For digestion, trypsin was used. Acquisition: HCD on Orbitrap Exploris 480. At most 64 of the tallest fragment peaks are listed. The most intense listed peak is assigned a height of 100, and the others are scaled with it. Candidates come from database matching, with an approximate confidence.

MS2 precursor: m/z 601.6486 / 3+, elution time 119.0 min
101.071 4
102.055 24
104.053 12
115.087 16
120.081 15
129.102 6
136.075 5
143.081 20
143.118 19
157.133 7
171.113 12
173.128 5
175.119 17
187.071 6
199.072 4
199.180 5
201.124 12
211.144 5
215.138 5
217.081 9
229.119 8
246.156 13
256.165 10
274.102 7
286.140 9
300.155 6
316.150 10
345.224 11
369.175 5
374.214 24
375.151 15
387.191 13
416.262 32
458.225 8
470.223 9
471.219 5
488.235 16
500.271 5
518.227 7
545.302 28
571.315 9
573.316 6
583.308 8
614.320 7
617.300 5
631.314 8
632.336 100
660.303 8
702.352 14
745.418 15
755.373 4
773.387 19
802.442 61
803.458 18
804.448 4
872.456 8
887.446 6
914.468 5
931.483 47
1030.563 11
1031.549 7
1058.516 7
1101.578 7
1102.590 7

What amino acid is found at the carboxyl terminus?
It is arginine (R).

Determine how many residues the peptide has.
It has 18 residues.

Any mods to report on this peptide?
No modifications to list.

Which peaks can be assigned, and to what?
y6+ (632.336), y8+ (802.442), y9+ (931.483), y4+ (416.262), y5+ (545.302), imm. E (102.055), b2+ (143.081), b8+ (773.387), int. AV-CO (143.118), y1+ (175.119), a2+ (115.087), y7+ (745.418), b7+ (702.352), y2+ (246.156), int. LS (201.124), int. AV (171.113), imm. M (104.053), y10+ (1030.563), y3+ (345.224), int. LSD (316.150), b3+ (256.165), b6+ (571.315), int. SE (217.081), int. VEG (286.140), b9+ (872.456), b5+ (458.225), int. DL (229.119), b11+ (1058.516), y11+ iso1 (1102.590), y11+ (1101.578), y6-H2O+ (614.320), int. AVE (300.155), int. EG (187.071), int. LS-CO (173.128), int. SE-H2O (199.072), b8-H2O+ (755.373)

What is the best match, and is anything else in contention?
AALSDLMAVEGISEAVAR [0.99]

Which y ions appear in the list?
y1, y2, y3, y4, y5, y6, y7, y8, y9, y10 and y11.

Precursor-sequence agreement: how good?
Since the calculated m/z is 601.6487, the error works out to -0.2 ppm.

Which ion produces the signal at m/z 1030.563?
The annotation at m/z 1030.563 is y10+, which stands for the last 10 residues (VEGISEAVAR), charge 1+.